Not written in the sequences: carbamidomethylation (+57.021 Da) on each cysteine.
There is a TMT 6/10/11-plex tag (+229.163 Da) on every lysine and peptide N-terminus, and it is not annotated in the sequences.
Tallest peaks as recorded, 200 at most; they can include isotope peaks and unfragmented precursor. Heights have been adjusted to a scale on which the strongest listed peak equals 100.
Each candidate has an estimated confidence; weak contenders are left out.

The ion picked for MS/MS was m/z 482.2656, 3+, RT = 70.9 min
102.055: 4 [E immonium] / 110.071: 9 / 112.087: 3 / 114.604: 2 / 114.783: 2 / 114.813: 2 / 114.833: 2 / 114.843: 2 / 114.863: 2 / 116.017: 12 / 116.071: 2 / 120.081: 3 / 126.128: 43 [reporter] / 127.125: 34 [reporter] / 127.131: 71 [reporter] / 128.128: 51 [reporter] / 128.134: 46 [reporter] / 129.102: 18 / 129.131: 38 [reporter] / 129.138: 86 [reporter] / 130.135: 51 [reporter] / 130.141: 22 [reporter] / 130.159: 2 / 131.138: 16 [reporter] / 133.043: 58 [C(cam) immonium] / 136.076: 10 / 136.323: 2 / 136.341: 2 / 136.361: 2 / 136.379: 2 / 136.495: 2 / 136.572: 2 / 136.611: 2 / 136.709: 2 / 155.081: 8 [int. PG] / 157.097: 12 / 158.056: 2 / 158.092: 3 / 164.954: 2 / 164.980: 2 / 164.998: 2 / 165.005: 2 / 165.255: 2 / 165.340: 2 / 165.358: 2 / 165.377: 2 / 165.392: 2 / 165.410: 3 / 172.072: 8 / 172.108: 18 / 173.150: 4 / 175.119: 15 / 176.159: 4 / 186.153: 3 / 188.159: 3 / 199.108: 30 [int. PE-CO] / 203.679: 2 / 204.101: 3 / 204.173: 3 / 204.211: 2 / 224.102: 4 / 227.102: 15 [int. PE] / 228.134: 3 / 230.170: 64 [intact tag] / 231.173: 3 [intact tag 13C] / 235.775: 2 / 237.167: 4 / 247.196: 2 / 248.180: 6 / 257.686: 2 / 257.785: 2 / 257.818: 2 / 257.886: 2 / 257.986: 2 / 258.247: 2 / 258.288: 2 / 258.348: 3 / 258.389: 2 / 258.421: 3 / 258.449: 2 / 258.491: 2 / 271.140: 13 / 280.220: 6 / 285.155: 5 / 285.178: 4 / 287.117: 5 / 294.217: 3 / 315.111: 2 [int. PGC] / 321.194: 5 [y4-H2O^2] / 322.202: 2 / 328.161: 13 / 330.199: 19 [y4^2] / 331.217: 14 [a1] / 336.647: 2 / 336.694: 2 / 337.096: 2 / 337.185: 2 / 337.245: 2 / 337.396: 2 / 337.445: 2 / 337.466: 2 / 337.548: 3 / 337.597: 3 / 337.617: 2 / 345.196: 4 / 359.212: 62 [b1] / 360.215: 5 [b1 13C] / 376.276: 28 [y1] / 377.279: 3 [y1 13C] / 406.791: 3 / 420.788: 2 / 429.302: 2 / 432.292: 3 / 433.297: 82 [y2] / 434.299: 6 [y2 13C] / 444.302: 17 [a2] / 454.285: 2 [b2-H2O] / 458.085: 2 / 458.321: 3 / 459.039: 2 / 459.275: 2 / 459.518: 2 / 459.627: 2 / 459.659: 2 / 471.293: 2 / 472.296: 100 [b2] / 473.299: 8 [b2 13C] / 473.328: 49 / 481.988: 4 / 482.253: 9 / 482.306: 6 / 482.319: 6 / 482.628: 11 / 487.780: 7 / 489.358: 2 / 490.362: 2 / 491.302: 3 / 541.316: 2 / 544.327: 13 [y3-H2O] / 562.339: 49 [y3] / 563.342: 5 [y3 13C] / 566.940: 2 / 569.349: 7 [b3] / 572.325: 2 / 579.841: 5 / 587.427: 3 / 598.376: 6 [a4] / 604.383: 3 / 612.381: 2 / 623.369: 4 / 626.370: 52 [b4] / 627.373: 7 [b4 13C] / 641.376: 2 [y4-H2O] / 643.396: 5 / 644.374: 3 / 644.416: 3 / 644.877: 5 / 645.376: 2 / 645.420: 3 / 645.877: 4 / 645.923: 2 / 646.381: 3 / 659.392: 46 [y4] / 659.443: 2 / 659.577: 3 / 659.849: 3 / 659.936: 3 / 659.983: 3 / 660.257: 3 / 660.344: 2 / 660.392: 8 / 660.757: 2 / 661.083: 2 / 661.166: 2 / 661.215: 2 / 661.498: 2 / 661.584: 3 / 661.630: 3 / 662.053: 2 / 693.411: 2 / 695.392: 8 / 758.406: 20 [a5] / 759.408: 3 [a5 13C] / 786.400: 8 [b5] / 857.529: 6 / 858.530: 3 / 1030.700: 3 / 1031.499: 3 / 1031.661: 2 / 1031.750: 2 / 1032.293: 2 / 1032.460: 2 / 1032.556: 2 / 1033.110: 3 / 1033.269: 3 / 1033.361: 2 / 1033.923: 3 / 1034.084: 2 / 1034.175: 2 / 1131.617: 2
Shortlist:
#1 ELPGCPEGK 0.99
Modified residues: only the fixed ones | Chemical formula: C57[13C]8H107N13[15N]2O19S | Precursor error: -3.3 ppm | Matched intensity: 67% | Cleavages seen: 8 of 8 | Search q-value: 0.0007 | Taxon: Mus musculus | Observed mass: 1443.775 Da | Order not shown by the fragments: none

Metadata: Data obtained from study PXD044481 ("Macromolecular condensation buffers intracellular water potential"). This one is from Mus musculus. Sample details: material: primary lung fibroblasts; tmt channels: control, hypoosmotic, hyperosmotic, low temperature, high temperature (duplicates) mixed in one run. Proteins were cut into peptides with trypsin. Mass spectrometer: Q Exactive. Fragmentation method: HCD.